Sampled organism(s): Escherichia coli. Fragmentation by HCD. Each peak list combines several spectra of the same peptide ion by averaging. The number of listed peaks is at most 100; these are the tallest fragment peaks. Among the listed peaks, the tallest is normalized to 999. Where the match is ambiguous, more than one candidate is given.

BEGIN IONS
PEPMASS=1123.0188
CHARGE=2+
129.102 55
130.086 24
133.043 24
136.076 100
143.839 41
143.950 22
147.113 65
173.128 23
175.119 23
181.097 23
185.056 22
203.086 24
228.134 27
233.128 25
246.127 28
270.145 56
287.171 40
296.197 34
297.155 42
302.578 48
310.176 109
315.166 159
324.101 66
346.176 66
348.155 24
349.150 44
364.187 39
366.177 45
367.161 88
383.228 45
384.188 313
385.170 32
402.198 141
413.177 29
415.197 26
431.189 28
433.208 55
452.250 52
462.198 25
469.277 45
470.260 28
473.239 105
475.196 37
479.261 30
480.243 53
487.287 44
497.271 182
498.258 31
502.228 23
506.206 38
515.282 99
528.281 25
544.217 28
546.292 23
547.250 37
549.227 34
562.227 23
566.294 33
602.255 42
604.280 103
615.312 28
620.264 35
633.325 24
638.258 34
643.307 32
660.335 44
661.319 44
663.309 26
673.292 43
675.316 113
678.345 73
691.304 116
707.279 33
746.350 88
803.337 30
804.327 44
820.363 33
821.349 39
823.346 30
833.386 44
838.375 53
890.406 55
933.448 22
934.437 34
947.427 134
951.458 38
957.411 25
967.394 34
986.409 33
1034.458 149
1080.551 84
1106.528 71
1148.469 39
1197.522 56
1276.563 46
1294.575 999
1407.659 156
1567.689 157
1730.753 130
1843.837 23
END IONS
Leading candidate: SNISLYC[Carbamidomethyl]LPYSGGSAAMYYK
How sure: 0.99
PTMs: carbamidomethylation on C7 | Explained intensity: 70% | Order not fixed by the main ion series: S1-I3
Assignments: 129.10 -> y1-H2O, 130.09 -> y1-NH3, 133.04 -> immonium C(cam), 136.08 -> immonium Y, 147.11 -> y1, 185.06 -> b2-NH3, 203.09 -> int AM, 228.13 -> int NI, 287.17 -> a3, 297.16 -> b3-H2O, 310.18 -> y2, 315.17 -> b3, 324.10 -> int YC[Carbamidomethyl], 346.18 -> int SLY-H2O, 348.16 -> int PYS, 364.19 -> int SLY, 384.19 -> b4-H2O, 385.17 -> b4-NH3, 402.20 -> b4, 462.20 -> int PYSGG, 473.24 -> y3, 487.29 -> a5, 497.27 -> b5-H2O, 498.26 -> b5-NH3, 515.28 -> b5, 549.23 -> int PYSGGS, 604.28 -> y4, 660.34 -> b6-H2O, 661.32 -> b6-NH3, 675.32 -> y5, 678.35 -> b6, 746.35 -> y6, 820.36 -> b7-H2O, 821.35 -> b7-NH3, 833.39 -> y7, 838.38 -> b7, 890.41 -> y8, 933.45 -> b8-H2O, 934.44 -> b8-NH3, 947.43 -> y9, 951.46 -> b8, 1034.46 -> y10, 1197.52 -> y11, 1276.56 -> y12-H2O, 1294.58 -> y12, 1407.66 -> y13, 1567.69 -> y14, 1730.75 -> y15, 1843.84 -> y16